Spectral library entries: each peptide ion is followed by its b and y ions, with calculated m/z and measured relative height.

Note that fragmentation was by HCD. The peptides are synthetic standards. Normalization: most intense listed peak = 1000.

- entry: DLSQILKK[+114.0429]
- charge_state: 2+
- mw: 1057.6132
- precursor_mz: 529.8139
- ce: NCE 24
(229.118,590) b2;(261.156,250) y1;(316.150,190) b3;(372.242,50) y5²⁺;(389.251,310) y2;
(415.758,630) y6²⁺;(444.209,220) b4;(472.300,70) y7²⁺;(502.335,740) y3;(557.293,280) b5;
(615.419,700) y4;(670.377,120) b6;(743.477,320) y5;(798.472,20) b7;(830.509,1000) y6
//

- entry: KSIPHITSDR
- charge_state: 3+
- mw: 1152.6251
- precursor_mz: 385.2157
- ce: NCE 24
(175.119,90) y1;(282.169,210) b5²⁺;(296.158,60) y5²⁺;(329.218,20) b3;(338.711,30) b6²⁺;
(364.688,130) y6²⁺;(377.178,140) y3;(413.214,1000) y7²⁺;(426.271,50) b4;(469.756,70) y8²⁺;
(478.226,750) y4;(490.264,10) b9²⁺;(513.272,290) y9²⁺;(563.330,180) b5;(591.310,430) y5;
(728.369,60) y6;(825.421,150) y7
//

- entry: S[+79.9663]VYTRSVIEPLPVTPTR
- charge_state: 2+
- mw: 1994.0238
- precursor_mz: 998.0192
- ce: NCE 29
(175.119,100) y1;(373.219,110) y3;(474.267,70) y4;(670.388,160) y6;(687.286,60) b5;
(732.930,120) y13²⁺;(783.472,210) y7;(864.986,580) y15²⁺;(873.387,40) b7;(880.525,540) y8;
(914.520,1000) y16²⁺;(986.471,90) b8;(1009.568,150) y9;(1115.513,100) b9;(1122.652,150) y10;
(1221.720,40) y11;(1308.752,140) y12;(1325.650,50) b11
//

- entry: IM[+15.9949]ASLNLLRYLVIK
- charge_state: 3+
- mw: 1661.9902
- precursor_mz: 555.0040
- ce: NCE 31
(147.113,210) y1;(260.197,210) y2;(261.127,170) b2;(332.164,40) b3;(359.265,50) y3;
(514.800,40) b9²⁺;(566.366,30) y9²⁺;(596.331,110) b10²⁺;(622.908,70) y10²⁺;(666.424,210) y11²⁺;
(701.943,1000) y12²⁺;(775.460,490) y13²⁺;(791.514,30) y6;(904.598,30) y7;(1017.682,20) y8;
(1131.725,30) y9;(1191.655,20) b10;(1403.808,20) b12
//

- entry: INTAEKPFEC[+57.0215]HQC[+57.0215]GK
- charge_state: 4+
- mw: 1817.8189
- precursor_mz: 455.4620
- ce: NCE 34
(147.113,590) y1;(204.134,200) y2;(228.134,180) b2;(315.145,100) y5²⁺;(329.182,70) b3;
(364.165,350) y3;(395.160,120) y6²⁺;(492.223,220) y4;(497.555,100) y12³⁺;(531.238,140) y13³⁺;
(533.216,190) y8²⁺;(581.742,1000) y9²⁺;(629.282,270) y5;(645.790,270) y10²⁺;(710.311,90) y11²⁺;
(745.829,160) y12²⁺;(789.313,220) y6;(796.353,80) y13²⁺;(918.356,160) y7;(1065.424,120) y8;
(1162.477,440) y9
//

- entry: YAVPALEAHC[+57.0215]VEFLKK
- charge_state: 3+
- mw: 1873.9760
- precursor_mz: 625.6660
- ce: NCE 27
(147.113,20) y1;(235.108,430) b2;(275.208,20) y2;(334.176,70) b3;(535.360,10) y4;
(566.303,10) y9²⁺;(630.824,10) y10²⁺;(687.366,40) y11²⁺;(722.884,50) y12²⁺;(771.411,1000) y13²⁺;
(820.945,160) y14²⁺;(856.464,50) y15²⁺;(923.502,20) y7;(1060.561,20) y8;(1131.598,10) y9
//

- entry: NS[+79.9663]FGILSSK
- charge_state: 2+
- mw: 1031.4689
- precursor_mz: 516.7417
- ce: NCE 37
(147.113,380) y1;(234.145,540) y2;(282.049,100) b2;(321.177,990) y3;(434.261,770) y4;
(486.138,20) b4;(547.345,210) y5;(604.366,1000) y6;(751.435,130) y7
//

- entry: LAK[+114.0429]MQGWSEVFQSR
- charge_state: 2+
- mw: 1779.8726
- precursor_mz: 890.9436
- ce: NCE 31
(175.119,120) y1;(185.128,40) b2;(262.151,170) y2;(390.210,210) y3;(427.266,790) b3;
(537.278,430) y4;(558.307,240) b4;(573.274,20) b9²⁺;(636.346,210) y5;(686.365,160) b5;
(743.387,50) b6;(765.389,160) y6;(798.883,220) y12²⁺;(834.402,190) y13²⁺;(852.421,640) y7;
(929.466,80) b7;(1016.498,30) b8;(1038.500,290) y8;(1095.522,1000) y9;(1145.541,30) b9;
(1223.580,690) y10;(1244.609,30) b10;(1354.621,670) y11;(1596.759,20) y12
//

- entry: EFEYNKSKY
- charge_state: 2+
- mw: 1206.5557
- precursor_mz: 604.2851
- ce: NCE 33
(182.081,1000) y1;(277.118,706) b2;(310.176,500) y2;(397.208,382) y3;(401.708,206) y6²⁺;
(406.161,206) b3;(466.230,177) y7²⁺;(513.748,147) b8²⁺;(525.303,441) y4;(539.764,206) y8²⁺;
(639.346,735) y5;(802.409,853) y6;(898.394,118) b7;(931.452,794) y7;(1026.489,118) b8;
(1078.520,59) y8
//

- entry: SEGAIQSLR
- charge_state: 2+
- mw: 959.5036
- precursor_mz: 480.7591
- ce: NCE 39
(175.119,290) y1;(217.082,420) b2;(274.103,400) b3;(288.203,60) y2;(345.140,60) b4;
(375.235,230) y3;(503.294,450) y4;(616.378,360) y5;(687.415,120) y6;(744.436,1000) y7;
(873.479,20) y8
//

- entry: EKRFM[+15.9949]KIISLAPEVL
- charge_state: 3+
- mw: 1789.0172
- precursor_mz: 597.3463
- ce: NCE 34
(132.102,730) y1;(231.170,370) y2;(414.246,40) b3;(418.726,30) b6²⁺;(457.266,120) y4;
(475.268,70) b7²⁺;(531.810,120) b8²⁺;(561.314,30) b4;(575.326,120) b9²⁺;(631.868,180) b10²⁺;
(667.387,1000) b11²⁺;(708.350,50) b5;(715.913,160) b12²⁺;(766.947,110) y13²⁺;(780.434,530) b13²⁺;
(829.969,70) b14²⁺;(836.445,30) b6;(949.529,80) b7;(1062.613,90) b8;(1149.645,40) b9;
(1262.729,70) b10;(1333.766,170) b11
//

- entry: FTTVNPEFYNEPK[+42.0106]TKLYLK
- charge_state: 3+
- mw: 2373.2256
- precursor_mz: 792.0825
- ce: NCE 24
(147.113,20) y1;(249.123,170) b2;(260.197,30) y2;(350.171,40) b3;(423.260,20) y3;
(449.239,50) b4;(516.826,70) y8²⁺;(563.282,60) b5;(638.369,10) y10²⁺;(719.901,50) y11²⁺;
(793.435,50) y12²⁺;(857.956,40) y13²⁺;(906.483,1000) y14²⁺;(963.504,810) y15²⁺;(1013.038,210) y16²⁺;
(1032.645,110) y8;(1063.562,540) y17²⁺;(1114.086,100) y18²⁺;(1114.567,120) b18²⁺;(1161.688,10) y9;
(1275.731,10) y10;(1438.794,20) y11
//

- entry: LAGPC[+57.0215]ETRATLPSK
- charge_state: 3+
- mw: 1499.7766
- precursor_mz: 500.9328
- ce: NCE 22
(185.128,150) b2;(242.150,20) b3;(331.198,20) y3;(437.261,20) y8²⁺;(581.798,20) y10²⁺;
(630.324,110) y11²⁺;(658.835,1000) y12²⁺;(694.354,380) y13²⁺
//

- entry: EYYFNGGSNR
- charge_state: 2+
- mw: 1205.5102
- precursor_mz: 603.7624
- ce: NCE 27
(175.119,30) y1;(289.162,40) y2;(293.113,530) b2;(302.644,10) y6²⁺;(376.178,100) y7²⁺;
(433.215,150) y4;(456.177,150) b3;(457.709,170) y8²⁺;(490.237,710) y5;(539.241,30) y9²⁺;
(603.245,10) b4;(604.280,1000) y6;(717.288,10) b5;(751.348,670) y7;(914.411,450) y8
//